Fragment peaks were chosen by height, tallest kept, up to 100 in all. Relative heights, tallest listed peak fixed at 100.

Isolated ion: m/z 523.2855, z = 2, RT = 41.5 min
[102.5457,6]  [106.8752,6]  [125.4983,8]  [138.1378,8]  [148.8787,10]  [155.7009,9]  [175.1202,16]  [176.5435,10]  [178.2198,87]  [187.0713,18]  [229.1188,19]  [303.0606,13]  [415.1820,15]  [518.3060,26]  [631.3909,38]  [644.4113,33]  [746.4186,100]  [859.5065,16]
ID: ADIDLTK[+114.0429]R
How sure: 98%
Modifications: a diglycine remnant of ubiquitin on K7 | Mass error: +0.1 ppm | Measured neutral mass: 1044.556 Da | Residues whose order the peaks leave open: A1-D2, T6-K7
Peak assignments: 175.1202: y1, 187.0713: b2, 229.1188: DI internal, 415.1820: b4, 518.3060: y3, 631.3909: y4, 746.4186: y5, 859.5065: y6

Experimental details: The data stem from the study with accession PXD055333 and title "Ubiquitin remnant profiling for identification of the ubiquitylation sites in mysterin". Sample from Homo sapiens. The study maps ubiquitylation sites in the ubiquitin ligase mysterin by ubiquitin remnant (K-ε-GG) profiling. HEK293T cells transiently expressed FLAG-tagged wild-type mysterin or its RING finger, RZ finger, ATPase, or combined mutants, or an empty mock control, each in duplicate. Sample details: strain: HEK293T; material: cells; genotype: mysterin RING finger and ATPase mutant (H4014N/K2426A/K2775A) overexpression; extract: K-ε-GG ubiquitin remnant peptide enrichment. Cleaved with trypsin. Peptides were fragmented with HCD and the spectra were recorded on Orbitrap Fusion Lumos.